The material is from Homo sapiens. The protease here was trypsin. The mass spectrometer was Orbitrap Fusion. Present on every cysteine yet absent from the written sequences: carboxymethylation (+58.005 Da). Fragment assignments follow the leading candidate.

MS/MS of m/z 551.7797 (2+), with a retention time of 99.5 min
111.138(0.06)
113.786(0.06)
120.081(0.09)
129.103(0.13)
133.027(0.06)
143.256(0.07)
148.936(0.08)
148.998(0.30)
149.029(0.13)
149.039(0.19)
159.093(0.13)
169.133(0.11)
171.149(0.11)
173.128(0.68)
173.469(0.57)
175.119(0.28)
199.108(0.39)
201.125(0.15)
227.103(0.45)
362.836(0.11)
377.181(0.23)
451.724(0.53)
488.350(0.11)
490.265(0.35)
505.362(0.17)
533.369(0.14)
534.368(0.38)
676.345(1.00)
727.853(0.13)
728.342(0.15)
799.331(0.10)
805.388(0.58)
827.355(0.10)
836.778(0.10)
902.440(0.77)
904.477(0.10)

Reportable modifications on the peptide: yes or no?
None to report.

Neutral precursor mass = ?
In daltons, 1101.545, from (m/z − 1.00728) × 2.

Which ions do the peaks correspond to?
{"y5": 676.345, "y7": 902.440, "a2": 173.128, "y6": 805.388, "y7^2": 451.724, "int PE": 227.103, "int PE-CO": 199.108, "y4": 490.265, "y1": 175.119, "y3": 377.181, "b2": 201.125, "W immonium": 159.093}

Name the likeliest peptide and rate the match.
1. SLPEWLSDR [0.99]